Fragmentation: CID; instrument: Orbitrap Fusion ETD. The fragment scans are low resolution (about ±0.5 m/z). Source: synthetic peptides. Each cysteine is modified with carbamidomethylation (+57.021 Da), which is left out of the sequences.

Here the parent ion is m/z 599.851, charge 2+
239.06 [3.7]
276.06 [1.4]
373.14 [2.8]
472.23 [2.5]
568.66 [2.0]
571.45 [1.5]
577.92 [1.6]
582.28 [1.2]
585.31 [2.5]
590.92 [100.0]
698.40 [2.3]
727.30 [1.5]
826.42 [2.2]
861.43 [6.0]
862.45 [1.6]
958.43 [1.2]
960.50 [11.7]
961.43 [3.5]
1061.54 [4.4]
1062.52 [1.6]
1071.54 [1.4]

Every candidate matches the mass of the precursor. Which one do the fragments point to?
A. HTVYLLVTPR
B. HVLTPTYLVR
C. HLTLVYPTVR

A
Matching the b and y ions to the spectrum gives 10 for A, 1 for B and 3 for C.

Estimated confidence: 0.99
Fragment ions:
prec-H2O²⁺: 590.92
y8: 960.50
y7: 861.43
y9: 1061.54
b2: 239.06
y8 M+1: 961.43
y3: 373.14
y5: 585.31
y4: 472.23
y6: 698.40
b7: 826.42
y9 M+1: 1062.52
y7 M+1: 862.45
b6: 727.30